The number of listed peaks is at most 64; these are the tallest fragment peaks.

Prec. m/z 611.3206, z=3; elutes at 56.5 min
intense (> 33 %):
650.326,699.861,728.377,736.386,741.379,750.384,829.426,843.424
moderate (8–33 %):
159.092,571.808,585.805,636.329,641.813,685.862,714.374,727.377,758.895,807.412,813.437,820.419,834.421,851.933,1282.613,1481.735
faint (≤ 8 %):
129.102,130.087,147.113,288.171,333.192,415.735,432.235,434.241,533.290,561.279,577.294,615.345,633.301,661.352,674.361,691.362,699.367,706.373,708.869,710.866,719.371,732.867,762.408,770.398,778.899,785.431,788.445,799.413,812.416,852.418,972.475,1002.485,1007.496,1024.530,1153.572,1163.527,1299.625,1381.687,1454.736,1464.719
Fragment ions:
* 650.326 = b10 2+
* 750.384 = b12 2+
* 741.379 = b12-H2O 2+
* 699.861 = b11 2+
* 843.424 = b13 2+
* 1282.613 = b10-NH3
* 813.437 = b6-NH3
* 585.805 = b9 2+
* 641.813 = b10-NH3 2+
* 834.421 = b13-H2O 2+
* 159.092 = immonium W
* 561.279 = b4
* 770.398 = y12-NH3 2+
* 1153.572 = b9-NH3
* 333.192 = y2
* 1002.485 = y8
* 577.294 = b9-NH3 2+
* 674.361 = b5
* 1381.687 = b11-NH3
* 1024.530 = b8-NH3
* 129.102 = y1-H2O
* 130.087 = y1-NH3
* 147.113 = y1
* 432.235 = b3
* 434.241 = y3
* 415.735 = b6 2+
Interpretation: FQRELRPNEEVTWK (99%)
Mods: none
Molecular formula: C82H126N24O24
Monoisotopic mass: 1830.9377 Da
Mass error: +1.2 ppm
Bond coverage: 9 of 13
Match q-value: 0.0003
Protein's organism: Mus musculus
Observed mass: 1830.940 Da
Termini: one end was not made by the enzyme
Stretches of unproven order: F1-R3, P7-E9

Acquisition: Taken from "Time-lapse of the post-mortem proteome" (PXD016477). Sampled organism(s): Mus musculus. Experimental condition: strain: CBB6F1; material: mandible (dentary); genotype: wild type; treatment: post-mortem at 21 °C; time: 24 h post-mortem. Digested with trypsin. Tandem mass spectra were obtained on Q Exactive.